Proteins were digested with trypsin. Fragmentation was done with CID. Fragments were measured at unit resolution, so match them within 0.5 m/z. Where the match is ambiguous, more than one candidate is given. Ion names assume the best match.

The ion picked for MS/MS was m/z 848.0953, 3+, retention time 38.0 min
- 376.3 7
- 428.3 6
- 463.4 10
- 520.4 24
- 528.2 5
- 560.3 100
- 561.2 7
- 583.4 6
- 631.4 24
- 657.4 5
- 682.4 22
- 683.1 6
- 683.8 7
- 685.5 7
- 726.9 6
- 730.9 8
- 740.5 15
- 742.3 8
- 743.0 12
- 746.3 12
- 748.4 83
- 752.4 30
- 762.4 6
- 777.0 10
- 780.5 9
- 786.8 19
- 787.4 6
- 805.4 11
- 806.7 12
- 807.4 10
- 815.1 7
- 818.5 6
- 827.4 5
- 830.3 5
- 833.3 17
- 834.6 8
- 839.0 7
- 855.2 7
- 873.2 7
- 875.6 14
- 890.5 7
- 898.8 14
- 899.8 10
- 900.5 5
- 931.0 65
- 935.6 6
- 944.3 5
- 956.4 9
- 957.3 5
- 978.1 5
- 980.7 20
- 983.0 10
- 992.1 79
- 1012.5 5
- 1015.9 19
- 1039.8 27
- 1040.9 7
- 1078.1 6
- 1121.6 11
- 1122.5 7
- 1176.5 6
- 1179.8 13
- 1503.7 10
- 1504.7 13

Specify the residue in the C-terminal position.
Lysine, symbol K.

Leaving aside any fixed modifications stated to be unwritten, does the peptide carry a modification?
Yes, the peptide is modified: a TMT 6/10/11-plex tag on K8 and a TMT 6/10/11-plex tag on K19.

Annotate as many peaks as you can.
376.3 = y1, 463.4 = y2, 560.3 = y3, 631.4 = y4, 746.3 = y5, 875.6 = y6, 1176.5 = y8, 1503.7 = y11, 752.4 = y11++, 931.0 = y12++, 980.7 = y13++, 1015.9 = y14++, 748.4 = y16+++, 1179.8 = y17++, 786.8 = y17+++, 583.4 = b6, 682.4 = b7, 1039.8 = b8, 520.4 = b8++, 683.8 = b11++, 777.0 = b12++, 898.8 = b14++, 956.4 = b15++, 992.1 = b16++, 983.0 = b16-H2O++, 561.2 = y3 isotope, 1040.9 = b8 isotope

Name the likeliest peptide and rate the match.
IADPDAVK[+229.1629]PDDWDEDAPSK[+229.1629] (prob. 99%)